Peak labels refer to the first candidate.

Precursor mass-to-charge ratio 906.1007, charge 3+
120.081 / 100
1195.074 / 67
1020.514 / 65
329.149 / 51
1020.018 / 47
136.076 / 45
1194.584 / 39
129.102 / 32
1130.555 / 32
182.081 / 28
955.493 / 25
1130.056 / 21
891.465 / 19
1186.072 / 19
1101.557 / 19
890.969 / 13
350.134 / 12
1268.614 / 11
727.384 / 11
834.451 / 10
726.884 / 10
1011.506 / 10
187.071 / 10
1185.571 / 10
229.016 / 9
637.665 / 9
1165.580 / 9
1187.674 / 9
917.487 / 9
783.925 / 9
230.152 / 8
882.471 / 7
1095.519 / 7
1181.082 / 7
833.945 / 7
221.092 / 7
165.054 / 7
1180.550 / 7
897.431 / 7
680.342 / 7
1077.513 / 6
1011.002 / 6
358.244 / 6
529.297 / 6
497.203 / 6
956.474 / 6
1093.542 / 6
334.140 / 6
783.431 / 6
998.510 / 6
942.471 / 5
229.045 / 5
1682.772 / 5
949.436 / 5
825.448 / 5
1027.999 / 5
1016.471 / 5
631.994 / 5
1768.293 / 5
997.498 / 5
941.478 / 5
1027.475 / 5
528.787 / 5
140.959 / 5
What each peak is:
182.08  y1
329.15  y2
230.15  b2
358.24  b3
726.88  b12(2+)
783.43  b13(2+)
833.95  b14(2+)
890.97  b15(2+)
955.49  b16(2+)
1020.02  b17(2+)
1101.56  b18(2+)
1130.06  b19(2+)
1194.58  b20(2+)
497.20  y4-H2O
825.45  b14-NH3(2+)
882.47  b15-NH3(2+)
1011.00  b17-H2O(2+)
1011.51  b17-NH3(2+)
1185.57  b20-H2O(2+)
1186.07  b20-NH3(2+)
187.07  int(GE)
221.09  int(YG)
334.14  int(GEF)
350.13  int(EYG)
120.08  Imm-F
136.08  Imm-Y
727.38  b12(2+) isotope
834.45  b14(2+) isotope
891.47  b15(2+) isotope
1020.51  b17(2+) isotope
1130.56  b19(2+) isotope
Best hit: KTKPIWTRNPDDITNEEYGEFY
Probability correct: 99%
Calculated mass: 2715.2817 Da | Share of listed intensity explained: 69% | Bonds covered: 12 of 21 | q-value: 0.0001 | Protein match: Heat shock protein HSP 90-alpha (HSP90AA1, P07900) | Protein positions: 292-313 | Residues the ladder does not order: K1-T2, P4-D12

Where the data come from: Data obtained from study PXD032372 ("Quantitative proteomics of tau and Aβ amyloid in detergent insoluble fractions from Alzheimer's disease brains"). Sample source (organism): Homo sapiens. Conditions of this sample: material: frontal cortex; clinical group: Alzheimer's disease. Protein cleavage by Lys-N. MS2 spectra: HCD, acquired on Orbitrap Eclipse.